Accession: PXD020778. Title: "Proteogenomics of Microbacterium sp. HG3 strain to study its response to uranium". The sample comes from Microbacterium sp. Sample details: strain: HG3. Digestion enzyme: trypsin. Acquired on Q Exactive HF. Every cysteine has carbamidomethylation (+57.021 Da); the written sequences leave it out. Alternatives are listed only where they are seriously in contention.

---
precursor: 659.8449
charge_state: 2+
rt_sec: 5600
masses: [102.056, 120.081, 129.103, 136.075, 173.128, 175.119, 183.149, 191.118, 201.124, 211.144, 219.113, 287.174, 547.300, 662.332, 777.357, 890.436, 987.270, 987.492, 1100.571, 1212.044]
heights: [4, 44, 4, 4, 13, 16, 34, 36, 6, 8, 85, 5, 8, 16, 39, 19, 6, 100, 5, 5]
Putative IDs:
1) FALPIDDMLQR (0.99)
Chemical formula: C59H95N15O17S | Calculated mass: 1317.6751 Da | Mass error: +0.1 ppm | Bond coverage: 7 of 10 | Precursor neutral mass: 1317.675 Da
What each peak is:
- 120.081: immonium F
- 175.119: y(1)
- 183.149: internal LP-CO
- 191.118: a(2)
- 211.144: internal LP
- 219.113: b(2)
- 547.300: y(4)
- 662.332: y(5)
- 777.357: y(6)
- 890.436: y(7)
- 987.492: y(8)
- 1100.571: y(9)